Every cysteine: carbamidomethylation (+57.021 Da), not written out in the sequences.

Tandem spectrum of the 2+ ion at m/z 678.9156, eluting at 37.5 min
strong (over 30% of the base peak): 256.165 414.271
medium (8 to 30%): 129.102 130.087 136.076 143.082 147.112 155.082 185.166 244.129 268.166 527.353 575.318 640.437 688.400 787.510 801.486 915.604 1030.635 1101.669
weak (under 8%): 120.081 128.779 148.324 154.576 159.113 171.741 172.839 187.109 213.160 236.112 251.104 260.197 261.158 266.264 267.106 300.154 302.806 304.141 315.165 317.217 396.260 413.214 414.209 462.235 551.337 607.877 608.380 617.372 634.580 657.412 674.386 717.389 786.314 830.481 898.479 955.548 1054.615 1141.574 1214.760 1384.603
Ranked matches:
#1 [+43.0058]-VLADKFIIPGLK: 90%
Calculated mass: 1355.8177 Da
Precursor mass error: -0.8 ppm
Backbone bonds with an ion: 11 of 11
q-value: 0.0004
Protein: Apolipoprotein B-100 (APOB, P04114)
Location: 3725-3736
Organism: Homo sapiens
Neutral mass: 1355.817 Da
Ions assigned: 147.11 = y1 +K, 260.20 = y2 +L, 317.22 = y3 +G, 414.27 = y4 +P, 527.35 = y5 +I, 640.44 = y6 +I, 787.51 = y7 +F, 915.60 = y8 +K, 1030.64 = y9 +D, 1101.67 = y10 +A, 551.34 = y10^2, 1214.76 = y11 +L, 607.88 = y11^2, 143.08 = b1 +[+43.0058]-V, 256.17 = b2 +L, 717.39 = b6, 830.48 = b7 +I, 129.10 = y1-H2O, 130.09 = y1-NH3, 396.26 = y4-H2O, 155.08 = int(PG), 244.13 = int(DK), 261.16 = int(FI), 268.17 = int(IPG), 300.15 = int(LAD), 315.17 = int(ADK), 462.24 = int(ADKF), 120.08 = Imm-F, 608.38 = y11^2 isotope

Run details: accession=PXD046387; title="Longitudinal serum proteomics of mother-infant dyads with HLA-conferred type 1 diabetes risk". The sample under study is from Homo sapiens. The sample: material: serum; clinical group: HLA-conferred type 1 diabetes risk; time: time of delivery. The peptides come from proteins digested with trypsin. For these measurements the instrument was Q Exactive HF and fragmentation was done by HCD.